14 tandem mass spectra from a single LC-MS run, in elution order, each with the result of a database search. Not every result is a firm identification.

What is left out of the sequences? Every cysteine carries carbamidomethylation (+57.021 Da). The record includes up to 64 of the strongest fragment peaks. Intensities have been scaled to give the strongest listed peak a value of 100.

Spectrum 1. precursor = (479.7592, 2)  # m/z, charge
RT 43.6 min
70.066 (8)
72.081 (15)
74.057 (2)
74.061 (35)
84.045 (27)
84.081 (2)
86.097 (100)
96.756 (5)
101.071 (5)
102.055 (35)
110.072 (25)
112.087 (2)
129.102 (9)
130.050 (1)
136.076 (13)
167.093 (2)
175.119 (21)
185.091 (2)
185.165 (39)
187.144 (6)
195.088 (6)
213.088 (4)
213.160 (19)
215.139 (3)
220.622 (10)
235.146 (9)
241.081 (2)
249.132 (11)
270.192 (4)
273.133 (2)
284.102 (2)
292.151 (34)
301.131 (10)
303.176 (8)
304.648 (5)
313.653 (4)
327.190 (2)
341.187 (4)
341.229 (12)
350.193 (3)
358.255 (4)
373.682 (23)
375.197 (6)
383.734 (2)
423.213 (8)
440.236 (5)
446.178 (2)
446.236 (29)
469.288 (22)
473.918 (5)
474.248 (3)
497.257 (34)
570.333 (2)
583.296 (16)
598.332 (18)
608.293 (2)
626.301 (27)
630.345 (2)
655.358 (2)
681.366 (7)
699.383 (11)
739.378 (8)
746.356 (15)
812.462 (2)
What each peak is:
| m/z | ion |
|---|---|
| 175.119 | y1 |
| 375.197 | y3 |
| 446.236 | y4 |
| 583.296 | y5 |
| 292.151 | y5^2+ |
| 746.356 | y6 |
| 373.682 | y6^2+ |
| 423.213 | y7^2+ |
| 213.160 | b2 |
| 655.358 | b6 |
| 185.165 | a2 |
| 273.133 | internal YH-CO |
| 301.131 | internal YH |
| 72.081 | immonium V |
| 84.045 | immonium E-H2O |
| 86.097 | immonium L/I |
| 102.055 | immonium E |
| 110.072 | immonium H |
| 112.087 | immonium R-NH3 |
| 136.076 | immonium Y |
Leading candidate: LVYHAAER
Confidence: near certain, 99%
Alternative assignments: none in contention
Looks chimeric with: RIAQETLEGHQR [z=3] - b2 270.192, y2 303.176, b3 341.229, y3 440.236, b4 469.288, y4 497.257, b5 598.332, y5 626.301, b6 699.383, b7 812.462

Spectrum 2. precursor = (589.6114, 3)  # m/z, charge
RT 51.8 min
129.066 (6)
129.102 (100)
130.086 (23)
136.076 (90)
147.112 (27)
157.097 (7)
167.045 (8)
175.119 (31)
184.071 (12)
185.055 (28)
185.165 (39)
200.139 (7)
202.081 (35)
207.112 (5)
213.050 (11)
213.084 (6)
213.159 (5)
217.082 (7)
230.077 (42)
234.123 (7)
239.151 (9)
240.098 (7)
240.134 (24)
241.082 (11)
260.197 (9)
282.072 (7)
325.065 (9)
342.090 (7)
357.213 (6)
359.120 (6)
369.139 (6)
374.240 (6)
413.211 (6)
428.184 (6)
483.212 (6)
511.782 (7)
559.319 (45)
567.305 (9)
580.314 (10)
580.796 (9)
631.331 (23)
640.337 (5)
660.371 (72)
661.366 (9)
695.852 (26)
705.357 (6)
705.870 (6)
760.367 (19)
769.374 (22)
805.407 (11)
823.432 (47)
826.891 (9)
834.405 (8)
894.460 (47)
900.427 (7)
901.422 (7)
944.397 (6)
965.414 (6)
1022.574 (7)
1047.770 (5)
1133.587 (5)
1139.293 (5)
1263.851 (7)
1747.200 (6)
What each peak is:
| m/z | ion |
|---|---|
| 147.112 | y1 |
| 260.197 | y2 |
| 374.240 | y3 |
| 559.319 | y5 |
| 660.371 | y6 |
| 823.432 | y7 |
| 894.460 | y8 |
| 1022.574 | y9 |
| 511.782 | y9^2+ |
| 640.337 | y11^2+ |
| 769.374 | y13^2+ |
| 826.891 | y14^2+ |
| 230.077 | b2 |
| 359.120 | b3 |
| 944.397 | b8 |
| 129.102 | y1-H2O |
| 130.086 | y1-NH3 |
| 357.213 | y3-NH3 |
| 1133.587 | y10-NH3 |
| 567.305 | y10-NH3^2+ |
| 631.331 | y11-H2O^2+ |
| 695.852 | y12-H2O^2+ |
| 760.367 | y13-H2O^2+ |
| 213.050 | b2-NH3 |
| 342.090 | b3-NH3 |
| 202.081 | a2 |
| 200.139 | internal KA |
| 136.076 | immonium Y |
Leading candidate: NDEEEQKAYTGQNIK
Confidence: near certain, 99%
Alternative assignments: none in contention

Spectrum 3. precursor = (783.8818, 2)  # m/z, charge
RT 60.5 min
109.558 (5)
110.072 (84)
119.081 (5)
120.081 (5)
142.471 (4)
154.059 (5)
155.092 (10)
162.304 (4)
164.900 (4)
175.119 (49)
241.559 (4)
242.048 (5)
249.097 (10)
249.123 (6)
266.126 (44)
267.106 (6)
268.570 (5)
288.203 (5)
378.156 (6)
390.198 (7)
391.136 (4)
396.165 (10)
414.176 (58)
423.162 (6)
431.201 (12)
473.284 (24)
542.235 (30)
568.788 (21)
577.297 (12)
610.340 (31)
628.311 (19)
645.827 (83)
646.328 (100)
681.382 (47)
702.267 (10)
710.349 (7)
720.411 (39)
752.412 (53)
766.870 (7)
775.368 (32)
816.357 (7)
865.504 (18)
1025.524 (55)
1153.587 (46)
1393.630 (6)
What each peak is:
| m/z | ion |
|---|---|
| 175.119 | y1 |
| 288.203 | y2 |
| 473.284 | y4 |
| 610.340 | y5 |
| 681.382 | y6 |
| 752.412 | y7 |
| 865.504 | y8 |
| 1025.524 | y9 |
| 1153.587 | y10 |
| 577.297 | y10^2+ |
| 645.827 | y11^2+ |
| 710.349 | y12^2+ |
| 414.176 | b3 |
| 542.235 | b4 |
| 702.267 | b5 |
| 568.788 | y10-NH3^2+ |
| 396.165 | b3-H2O |
| 249.123 | a2 |
| 775.368 | precursor-NH3^2+ |
| 266.126 | internal HQ |
| 110.072 | immonium H |
| 120.081 | immonium F |
| 646.328 | y11^2+ isotope |
Leading candidate: FEHQCLAAHNALR
Confidence: near certain, 99%
Alternative assignments: none in contention

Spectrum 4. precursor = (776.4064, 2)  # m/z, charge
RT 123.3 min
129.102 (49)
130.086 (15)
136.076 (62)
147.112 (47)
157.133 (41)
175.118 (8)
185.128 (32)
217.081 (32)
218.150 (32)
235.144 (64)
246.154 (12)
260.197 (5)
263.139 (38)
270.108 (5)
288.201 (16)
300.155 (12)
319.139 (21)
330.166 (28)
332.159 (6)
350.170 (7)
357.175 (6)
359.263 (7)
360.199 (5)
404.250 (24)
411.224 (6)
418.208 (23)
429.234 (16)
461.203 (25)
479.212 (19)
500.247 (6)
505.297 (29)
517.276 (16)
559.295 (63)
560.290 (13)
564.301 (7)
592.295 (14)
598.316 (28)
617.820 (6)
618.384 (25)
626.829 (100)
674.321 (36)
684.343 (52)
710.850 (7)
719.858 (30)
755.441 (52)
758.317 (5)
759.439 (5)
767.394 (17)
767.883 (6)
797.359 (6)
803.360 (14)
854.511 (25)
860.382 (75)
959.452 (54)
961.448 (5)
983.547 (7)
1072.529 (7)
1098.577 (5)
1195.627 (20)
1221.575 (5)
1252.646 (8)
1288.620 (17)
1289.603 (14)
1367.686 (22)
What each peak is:
| m/z | ion |
|---|---|
| 147.112 | y1 |
| 218.150 | y2 |
| 404.250 | y4 |
| 505.297 | y5 |
| 618.384 | y6 |
| 755.441 | y7 |
| 854.511 | y8 |
| 983.547 | y9 |
| 1098.577 | y10 |
| 1195.627 | y11 |
| 598.316 | y11^2+ |
| 1252.646 | y12 |
| 626.829 | y12^2+ |
| 1367.686 | y13 |
| 684.343 | y13^2+ |
| 719.858 | y14^2+ |
| 185.128 | b2 |
| 300.155 | b3 |
| 357.175 | b4 |
| 797.359 | b8 |
| 129.102 | y1-H2O |
| 130.086 | y1-NH3 |
| 617.820 | y12-H2O^2+ |
| 710.850 | y14-H2O^2+ |
| 157.133 | a2 |
| 767.394 | precursor-H2O^2+ |
| 767.883 | precursor-NH3^2+ |
| 270.108 | internal DGP |
Leading candidate: IADGPDEVHLTSVAK
Confidence: near certain, 99%
Alternative assignments: none in contention

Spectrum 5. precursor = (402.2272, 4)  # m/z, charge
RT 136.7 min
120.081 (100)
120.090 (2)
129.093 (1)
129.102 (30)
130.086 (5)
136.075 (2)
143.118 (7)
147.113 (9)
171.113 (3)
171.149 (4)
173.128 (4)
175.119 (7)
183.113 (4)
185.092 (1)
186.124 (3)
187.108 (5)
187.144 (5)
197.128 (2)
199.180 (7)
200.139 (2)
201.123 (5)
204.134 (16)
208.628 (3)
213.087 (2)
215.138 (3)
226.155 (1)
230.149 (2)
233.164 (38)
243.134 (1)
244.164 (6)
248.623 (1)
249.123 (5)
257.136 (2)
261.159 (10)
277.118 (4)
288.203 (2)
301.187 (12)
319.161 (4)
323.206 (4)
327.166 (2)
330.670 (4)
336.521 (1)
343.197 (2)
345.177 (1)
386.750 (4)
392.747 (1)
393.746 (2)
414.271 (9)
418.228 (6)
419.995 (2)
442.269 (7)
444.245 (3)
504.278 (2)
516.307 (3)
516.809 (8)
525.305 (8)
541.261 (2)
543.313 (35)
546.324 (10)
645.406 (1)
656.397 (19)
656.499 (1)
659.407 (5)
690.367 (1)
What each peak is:
| m/z | ion |
|---|---|
| 147.113 | y1 |
| 204.134 | y2 |
| 319.161 | y3 |
| 418.228 | y4 |
| 546.324 | y5 |
| 659.407 | y6 |
| 386.750 | y7^2+ |
| 301.187 | y8^3+ |
| 230.149 | b2 |
| 345.177 | b3 |
| 444.245 | b4 |
| 129.102 | y1-H2O |
| 130.086 | y1-NH3 |
| 186.124 | y2-H2O |
| 187.108 | y2-NH3 |
| 442.269 | y8-H2O^2+ |
| 327.166 | b3-H2O |
| 541.261 | b5-NH3 |
| 215.138 | internal EL-CO |
| 243.134 | internal EL |
| 249.123 | internal FE-CO |
| 277.118 | internal FE |
| 343.197 | internal KDV |
| 120.081 | immonium F |
Leading candidate: TKDVNFELIKVDGK
Confidence: near certain, 99%
Alternative assignments: none in contention

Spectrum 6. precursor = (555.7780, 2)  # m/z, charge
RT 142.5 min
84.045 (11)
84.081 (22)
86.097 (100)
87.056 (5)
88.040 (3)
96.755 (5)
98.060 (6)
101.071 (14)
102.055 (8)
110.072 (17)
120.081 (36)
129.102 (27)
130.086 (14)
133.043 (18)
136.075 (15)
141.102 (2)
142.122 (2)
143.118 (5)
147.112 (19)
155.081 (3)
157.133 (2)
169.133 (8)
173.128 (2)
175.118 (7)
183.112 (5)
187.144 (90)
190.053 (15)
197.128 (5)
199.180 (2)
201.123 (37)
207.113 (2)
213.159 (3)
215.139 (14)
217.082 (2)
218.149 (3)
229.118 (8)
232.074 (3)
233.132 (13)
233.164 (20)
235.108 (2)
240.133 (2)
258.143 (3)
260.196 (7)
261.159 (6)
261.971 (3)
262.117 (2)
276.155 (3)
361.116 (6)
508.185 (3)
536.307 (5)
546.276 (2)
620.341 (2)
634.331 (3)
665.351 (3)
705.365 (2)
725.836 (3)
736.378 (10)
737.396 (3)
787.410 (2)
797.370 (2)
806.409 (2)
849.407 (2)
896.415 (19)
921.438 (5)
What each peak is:
| m/z | ion |
|---|---|
| 147.112 | y1 |
| 276.155 | y2 |
| 536.307 | y4 |
| 665.351 | y5 |
| 896.415 | y7 |
| 215.139 | b2 |
| 129.102 | y1-H2O |
| 130.086 | y1-NH3 |
| 258.143 | y2-H2O |
| 197.128 | b2-H2O |
| 187.144 | a2 |
| 232.074 | internal CA |
| 233.164 | internal FI-CO |
| 261.159 | internal FI |
| 361.116 | internal CAE |
| 508.185 | internal CAEF |
| 84.045 | immonium E-H2O |
| 84.081 | immonium K-NH3 |
| 86.097 | immonium L/I |
| 102.055 | immonium E |
| 120.081 | immonium F |
| 133.043 | immonium C(cam) |
Leading candidate: TLCAEFIEK
Confidence: near certain, 99%
Alternative assignments: none in contention

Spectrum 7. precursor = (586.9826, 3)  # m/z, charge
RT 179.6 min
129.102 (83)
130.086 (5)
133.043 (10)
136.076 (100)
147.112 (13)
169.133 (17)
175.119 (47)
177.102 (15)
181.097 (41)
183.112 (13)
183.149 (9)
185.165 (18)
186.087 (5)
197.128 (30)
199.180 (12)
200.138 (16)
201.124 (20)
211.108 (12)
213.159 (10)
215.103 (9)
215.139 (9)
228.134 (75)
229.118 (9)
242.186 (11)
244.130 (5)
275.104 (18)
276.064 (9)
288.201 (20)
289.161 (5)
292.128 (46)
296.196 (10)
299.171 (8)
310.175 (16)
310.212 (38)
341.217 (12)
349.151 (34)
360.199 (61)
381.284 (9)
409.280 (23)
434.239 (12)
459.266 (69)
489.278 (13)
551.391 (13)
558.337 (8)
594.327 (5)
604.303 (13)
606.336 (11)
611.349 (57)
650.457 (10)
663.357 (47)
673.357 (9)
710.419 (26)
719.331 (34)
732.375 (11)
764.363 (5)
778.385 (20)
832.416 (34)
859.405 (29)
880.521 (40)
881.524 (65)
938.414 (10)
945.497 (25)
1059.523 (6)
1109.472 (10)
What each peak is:
| m/z | ion |
|---|---|
| 175.119 | y1 |
| 289.161 | y2 |
| 360.199 | y3 |
| 459.266 | y4 |
| 606.336 | y5 |
| 663.357 | y6 |
| 778.385 | y7 |
| 938.414 | y8 |
| 1109.472 | y10 |
| 242.186 | b2 |
| 551.391 | b5 |
| 650.457 | b6 |
| 310.212 | internal IPV |
| 409.280 | internal PVLV |
| 133.043 | immonium C(cam) |
Leading candidate: KIPVLVGNCDGFVANR
Confidence: near certain, 99%
Alternative assignments: none in contention
Looks chimeric with: YQGIVPPELR [z=2] - y2 288.201, b2 292.128, b3 349.151, y5 611.349, y6 710.419, y8 880.521

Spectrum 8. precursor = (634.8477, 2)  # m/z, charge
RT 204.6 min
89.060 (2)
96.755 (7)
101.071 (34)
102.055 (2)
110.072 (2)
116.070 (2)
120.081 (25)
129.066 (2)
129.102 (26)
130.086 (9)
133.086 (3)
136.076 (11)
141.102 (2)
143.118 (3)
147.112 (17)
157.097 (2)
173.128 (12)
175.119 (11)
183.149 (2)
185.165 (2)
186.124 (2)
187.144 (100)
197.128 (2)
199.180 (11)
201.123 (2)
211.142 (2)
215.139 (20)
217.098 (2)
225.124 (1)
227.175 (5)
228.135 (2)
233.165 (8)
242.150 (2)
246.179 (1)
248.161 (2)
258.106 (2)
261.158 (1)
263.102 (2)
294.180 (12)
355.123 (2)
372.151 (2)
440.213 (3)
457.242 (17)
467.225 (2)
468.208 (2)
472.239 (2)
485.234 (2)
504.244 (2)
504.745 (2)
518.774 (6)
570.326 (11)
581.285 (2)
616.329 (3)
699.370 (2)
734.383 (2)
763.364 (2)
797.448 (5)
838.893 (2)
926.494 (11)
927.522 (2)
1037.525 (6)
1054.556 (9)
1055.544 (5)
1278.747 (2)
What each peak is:
| m/z | ion |
|---|---|
| 147.112 | y1 |
| 294.180 | y2 |
| 457.242 | y3 |
| 570.326 | y4 |
| 797.448 | y6 |
| 926.494 | y7 |
| 1054.556 | y8 |
| 215.139 | b2 |
| 472.239 | b4 |
| 699.370 | b6 |
| 129.102 | y1-H2O |
| 130.086 | y1-NH3 |
| 440.213 | y3-NH3 |
| 1037.525 | y8-NH3 |
| 518.774 | y8-H2O^2+ |
| 197.128 | b2-H2O |
| 187.144 | a2 |
| 199.180 | internal II-CO |
| 227.175 | internal II |
| 228.135 | internal NI |
| 242.150 | internal LQ |
| 258.106 | internal QE |
| 372.151 | internal QEN |
| 485.234 | internal LQEN |
| 101.071 | immonium Q |
| 102.055 | immonium E |
| 120.081 | immonium F |
| 136.076 | immonium Y |
Leading candidate: TLQENIIYFK
Confidence: near certain, 99%
Alternative assignments: none in contention

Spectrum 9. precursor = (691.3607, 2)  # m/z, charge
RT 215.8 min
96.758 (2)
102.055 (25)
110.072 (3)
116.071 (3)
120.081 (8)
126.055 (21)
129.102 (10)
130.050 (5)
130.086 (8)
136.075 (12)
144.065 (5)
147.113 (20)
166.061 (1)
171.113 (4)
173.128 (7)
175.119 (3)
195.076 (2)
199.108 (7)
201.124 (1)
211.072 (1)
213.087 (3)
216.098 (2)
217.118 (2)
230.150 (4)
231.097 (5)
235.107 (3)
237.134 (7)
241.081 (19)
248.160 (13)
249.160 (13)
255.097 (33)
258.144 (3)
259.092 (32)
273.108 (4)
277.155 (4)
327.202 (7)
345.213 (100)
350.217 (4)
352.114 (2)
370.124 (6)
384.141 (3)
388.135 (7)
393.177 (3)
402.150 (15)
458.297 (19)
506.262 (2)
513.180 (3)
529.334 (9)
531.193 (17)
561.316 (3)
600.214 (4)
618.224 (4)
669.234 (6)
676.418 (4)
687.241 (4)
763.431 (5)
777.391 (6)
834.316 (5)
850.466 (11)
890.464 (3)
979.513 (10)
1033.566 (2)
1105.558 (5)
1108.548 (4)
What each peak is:
| m/z | ion |
|---|---|
| 175.119 | y1 |
| 561.316 | y4 |
| 777.391 | y6 |
| 1105.558 | y9 |
| 277.155 | b2 |
| 249.160 | a2 |
| 136.075 | immonium Y |
Leading candidate: LYNTITDLCLR
Confidence: very likely, 90%
Alternative assignments: none in contention

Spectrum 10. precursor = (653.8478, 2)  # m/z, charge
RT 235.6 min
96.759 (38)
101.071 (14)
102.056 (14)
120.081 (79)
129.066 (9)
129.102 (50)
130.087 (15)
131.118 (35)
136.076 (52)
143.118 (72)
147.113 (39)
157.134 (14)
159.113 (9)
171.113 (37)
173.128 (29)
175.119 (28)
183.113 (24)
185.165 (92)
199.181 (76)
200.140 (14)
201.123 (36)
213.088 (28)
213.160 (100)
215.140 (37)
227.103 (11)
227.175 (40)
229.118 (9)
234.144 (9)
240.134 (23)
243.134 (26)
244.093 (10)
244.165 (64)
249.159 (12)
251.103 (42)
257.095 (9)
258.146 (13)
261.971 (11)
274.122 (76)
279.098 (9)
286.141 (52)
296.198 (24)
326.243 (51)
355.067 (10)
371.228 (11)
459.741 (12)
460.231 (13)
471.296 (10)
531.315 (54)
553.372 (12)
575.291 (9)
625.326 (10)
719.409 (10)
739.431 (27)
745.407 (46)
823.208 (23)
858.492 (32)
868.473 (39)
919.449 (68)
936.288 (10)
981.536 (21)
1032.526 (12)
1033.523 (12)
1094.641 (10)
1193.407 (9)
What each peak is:
| m/z | ion |
|---|---|
| 147.113 | y1 |
| 234.144 | y2 |
| 531.315 | y5 |
| 745.407 | y7 |
| 858.492 | y8 |
| 171.113 | b2 |
| 286.141 | b3 |
| 129.102 | y1-H2O |
| 130.087 | y1-NH3 |
| 143.118 | a2 |
| 258.146 | a3 |
| 136.076 | immonium Y |
Leading candidate: GLDYIDVPSLSK
Confidence: near certain, 99%
Alternative assignments: none in contention
Looks chimeric with: LVLIEGEPIVPK [z=2] - b2 213.160, y2 244.165, b3 326.243, y5 553.372, y7 739.431, y8 868.473, y10 1094.641

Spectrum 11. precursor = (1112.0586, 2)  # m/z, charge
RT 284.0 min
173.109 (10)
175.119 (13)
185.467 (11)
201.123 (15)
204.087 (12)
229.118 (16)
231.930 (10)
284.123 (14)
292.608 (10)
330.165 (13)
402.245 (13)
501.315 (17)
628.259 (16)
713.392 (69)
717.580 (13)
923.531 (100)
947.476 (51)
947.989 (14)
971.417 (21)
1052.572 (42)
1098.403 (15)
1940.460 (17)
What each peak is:
| m/z | ion |
|---|---|
| 175.119 | y1 |
| 402.245 | y3 |
| 501.315 | y4 |
| 713.392 | y6 |
| 923.531 | y8 |
| 1052.572 | y9 |
| 947.476 | y17^2+ |
| 229.118 | b2 |
| 330.165 | b3 |
| 201.123 | a2 |
| 284.123 | internal PGE |
| 628.259 | internal PGESQE |
Leading candidate: DLTPGESQETLEPLPDVNIR
Confidence: very likely, 90%
Alternative assignments: none in contention

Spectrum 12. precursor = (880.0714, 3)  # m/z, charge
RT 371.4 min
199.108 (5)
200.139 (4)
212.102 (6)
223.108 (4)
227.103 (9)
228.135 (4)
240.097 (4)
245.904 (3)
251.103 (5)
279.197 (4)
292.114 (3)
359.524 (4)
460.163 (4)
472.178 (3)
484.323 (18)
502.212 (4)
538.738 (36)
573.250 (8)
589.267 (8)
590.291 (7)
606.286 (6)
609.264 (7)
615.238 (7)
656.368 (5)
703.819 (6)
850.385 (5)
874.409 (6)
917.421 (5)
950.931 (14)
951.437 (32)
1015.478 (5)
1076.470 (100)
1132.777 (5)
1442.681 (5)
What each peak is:
| m/z | ion |
|---|---|
| 590.291 | y4 |
| 1076.470 | y8 |
| 538.738 | y8^2+ |
| 606.286 | b6 |
| 223.108 | y3-NH3^2+ |
| 950.931 | y16-NH3^2+ |
| 199.108 | internal PE-CO |
| 227.103 | internal PE |
| 228.135 | internal AGV |
| 460.163 | internal CNNA |
| 615.238 | internal PEMEQ |
| 951.437 | y16-NH3^2+ isotope |
Leading candidate: STFGNVDILCNNAGVPEMEQWEK
Confidence: toss-up, 60%
Alternative assignments: none in contention

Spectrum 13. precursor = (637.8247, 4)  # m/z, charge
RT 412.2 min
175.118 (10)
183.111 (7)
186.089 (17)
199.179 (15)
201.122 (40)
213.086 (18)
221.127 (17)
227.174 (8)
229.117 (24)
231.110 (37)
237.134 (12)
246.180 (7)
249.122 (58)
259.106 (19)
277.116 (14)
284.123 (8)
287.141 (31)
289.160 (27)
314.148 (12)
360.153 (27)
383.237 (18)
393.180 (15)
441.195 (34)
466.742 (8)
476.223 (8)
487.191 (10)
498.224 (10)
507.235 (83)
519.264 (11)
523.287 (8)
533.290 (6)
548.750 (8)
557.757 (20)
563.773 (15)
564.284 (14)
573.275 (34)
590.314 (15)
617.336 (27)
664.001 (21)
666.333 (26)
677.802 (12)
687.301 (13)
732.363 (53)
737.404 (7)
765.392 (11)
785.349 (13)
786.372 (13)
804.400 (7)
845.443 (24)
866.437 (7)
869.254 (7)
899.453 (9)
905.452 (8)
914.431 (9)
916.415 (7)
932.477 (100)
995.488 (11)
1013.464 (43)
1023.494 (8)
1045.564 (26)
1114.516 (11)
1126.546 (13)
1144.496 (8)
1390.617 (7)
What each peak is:
| m/z | ion |
|---|---|
| 246.180 | y2 |
| 383.237 | y3 |
| 617.336 | y5 |
| 732.363 | y6 |
| 845.443 | y7 |
| 932.477 | y8 |
| 466.742 | y8^2+ |
| 1045.564 | y9 |
| 523.287 | y9^2+ |
| 277.116 | b2 |
| 1390.617 | b12 |
| 259.106 | b2-H2O |
| 360.153 | b3-H2O |
| 1144.496 | b10-H2O |
| 687.301 | b12-NH3^2+ |
| 249.122 | a2 |
| 441.195 | internal DPDL |
| 476.223 | internal GRFD |
| 487.191 | internal DSFH |
| 573.275 | internal PGRFD |
Leading candidate: EFTPGRFDPDLDIISLDSFHVK
Confidence: very likely, 90%
Alternative assignments: none in contention

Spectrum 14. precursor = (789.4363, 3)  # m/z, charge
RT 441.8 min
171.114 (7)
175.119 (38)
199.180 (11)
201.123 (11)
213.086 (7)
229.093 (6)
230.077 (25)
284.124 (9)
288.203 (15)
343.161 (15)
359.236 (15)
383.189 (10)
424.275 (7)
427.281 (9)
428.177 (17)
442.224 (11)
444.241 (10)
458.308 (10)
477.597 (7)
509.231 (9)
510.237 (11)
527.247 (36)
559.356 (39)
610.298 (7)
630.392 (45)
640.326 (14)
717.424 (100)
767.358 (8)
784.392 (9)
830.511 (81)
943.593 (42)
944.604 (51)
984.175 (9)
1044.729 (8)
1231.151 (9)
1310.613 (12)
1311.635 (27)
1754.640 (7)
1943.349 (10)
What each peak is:
| m/z | ion |
|---|---|
| 175.119 | y1 |
| 288.203 | y2 |
| 359.236 | y3 |
| 458.308 | y4 |
| 559.356 | y5 |
| 630.392 | y6 |
| 717.424 | y7 |
| 830.511 | y8 |
| 943.593 | y9 |
| 428.177 | b5 |
| 527.247 | b6 |
| 640.326 | b7 |
| 1310.613 | b13 |
| 509.231 | b6-H2O |
| 171.114 | internal AV |
| 201.123 | internal LS |
| 213.086 | internal PD |
| 230.077 | internal DN |
| 284.124 | internal PDA |
| 343.161 | internal IDN |
| 383.189 | internal PDAV |
Leading candidate: GSPDAVIDNLVNDILLSATVAIR
Confidence: near certain, 99%
Alternative assignments: none in contention

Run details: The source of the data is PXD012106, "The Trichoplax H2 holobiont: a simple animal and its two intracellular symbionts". Sample organism: Trichoplax sp. H2. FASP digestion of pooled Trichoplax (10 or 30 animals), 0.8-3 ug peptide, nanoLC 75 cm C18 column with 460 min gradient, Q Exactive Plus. The proteins underwent trypsin digestion. Acquired with HCD fragmentation.